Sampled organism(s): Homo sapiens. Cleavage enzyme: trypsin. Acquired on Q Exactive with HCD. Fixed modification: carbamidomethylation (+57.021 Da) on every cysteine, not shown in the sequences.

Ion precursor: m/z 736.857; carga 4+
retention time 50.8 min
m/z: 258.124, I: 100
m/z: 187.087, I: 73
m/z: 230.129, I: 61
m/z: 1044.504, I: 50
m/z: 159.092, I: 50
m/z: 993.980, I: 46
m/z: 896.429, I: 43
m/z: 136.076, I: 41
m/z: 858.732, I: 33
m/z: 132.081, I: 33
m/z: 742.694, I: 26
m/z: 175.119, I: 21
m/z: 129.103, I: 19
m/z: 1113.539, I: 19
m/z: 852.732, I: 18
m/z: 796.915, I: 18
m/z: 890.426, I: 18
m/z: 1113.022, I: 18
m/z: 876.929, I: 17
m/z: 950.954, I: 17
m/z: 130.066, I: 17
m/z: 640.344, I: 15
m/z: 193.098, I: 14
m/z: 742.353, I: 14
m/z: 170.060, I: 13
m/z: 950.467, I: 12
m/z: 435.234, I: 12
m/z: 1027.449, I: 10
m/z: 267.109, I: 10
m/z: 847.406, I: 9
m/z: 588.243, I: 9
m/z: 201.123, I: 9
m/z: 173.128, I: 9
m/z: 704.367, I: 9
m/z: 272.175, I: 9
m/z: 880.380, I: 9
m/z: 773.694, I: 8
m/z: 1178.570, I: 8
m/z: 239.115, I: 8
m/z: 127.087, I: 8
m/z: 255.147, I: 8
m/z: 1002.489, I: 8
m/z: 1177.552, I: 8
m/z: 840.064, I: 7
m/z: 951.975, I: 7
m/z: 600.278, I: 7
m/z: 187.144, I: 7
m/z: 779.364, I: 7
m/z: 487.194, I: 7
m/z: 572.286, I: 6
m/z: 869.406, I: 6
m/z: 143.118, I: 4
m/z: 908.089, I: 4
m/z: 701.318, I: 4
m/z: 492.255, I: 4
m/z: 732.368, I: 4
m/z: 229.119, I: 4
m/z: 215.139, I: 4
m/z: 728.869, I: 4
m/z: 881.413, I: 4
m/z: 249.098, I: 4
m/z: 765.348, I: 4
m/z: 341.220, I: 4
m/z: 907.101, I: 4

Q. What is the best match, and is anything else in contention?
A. AWIGYEHTSFCGQQFILERGEYPR, 98%

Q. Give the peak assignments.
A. Imm-Y at 136.076, Imm-W at 159.092, y1 at 175.119, a2 at 230.129, int(HT) at 239.115, int(EH-H2O) at 249.098, y2-NH3 at 255.147, b2 at 258.124, int(EH) at 267.109, y2 at 272.175, y3 at 435.234, int(GYEH) at 487.194, y10^2 at 640.344, y11^2 at 704.367, y18^3 at 742.353, y18^3 M+1 at 742.694, y13^2 at 796.915, y21^3 at 858.732, y14^2 at 876.929, y22^3 at 896.429, y15^2 at 950.467, y16^2 at 993.980, y17^2 at 1044.504, y18^2 at 1113.022, y19^2 at 1177.552